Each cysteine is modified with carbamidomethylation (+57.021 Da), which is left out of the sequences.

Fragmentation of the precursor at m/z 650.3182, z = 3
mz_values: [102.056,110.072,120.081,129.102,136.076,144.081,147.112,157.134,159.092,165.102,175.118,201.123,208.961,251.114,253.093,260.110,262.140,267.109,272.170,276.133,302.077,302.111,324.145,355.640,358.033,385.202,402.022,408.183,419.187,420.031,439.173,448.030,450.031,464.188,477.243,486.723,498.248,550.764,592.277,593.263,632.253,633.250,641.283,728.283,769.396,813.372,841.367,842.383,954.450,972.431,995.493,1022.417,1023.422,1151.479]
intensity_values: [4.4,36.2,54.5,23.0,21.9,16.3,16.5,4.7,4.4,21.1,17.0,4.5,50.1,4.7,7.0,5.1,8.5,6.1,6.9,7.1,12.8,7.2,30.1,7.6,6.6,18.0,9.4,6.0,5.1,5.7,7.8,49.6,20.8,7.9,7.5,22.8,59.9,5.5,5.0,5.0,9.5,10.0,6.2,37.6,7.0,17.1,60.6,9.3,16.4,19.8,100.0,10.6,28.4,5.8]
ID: HEESSTGLIPEHNETLR [0.90]
Molecular formula: C81H129N25O31
Matched intensity: 41%
Measured neutral mass: 1947.933 Da
Order not fixed by the main ion series: H1-E2, E3-G7, P10-E11, H12-L16
Ion assignments: 102.056 [Imm-E], 110.072 [Imm-H], 175.118 [y1], 267.109 [b2], 355.640 [b7-H2O²⁺], 385.202 [y6²⁺], 477.243 [internal-IPEH], 498.248 [y8²⁺], 728.283 [b7], 769.396 [y6], 813.372 [a8], 841.367 [b8], 954.450 [b9], 995.493 [y8]

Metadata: The analysed material came from Arabidopsis thaliana. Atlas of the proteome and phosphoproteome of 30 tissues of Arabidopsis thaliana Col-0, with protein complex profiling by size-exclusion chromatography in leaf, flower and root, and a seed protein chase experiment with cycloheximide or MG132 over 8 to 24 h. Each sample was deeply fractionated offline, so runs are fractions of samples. Sample conditions: strain: Columbia-0; genotype: wild type. Proteins were subjected to digestion with trypsin. MS/MS on Q Exactive HF, fragmentation by HCD.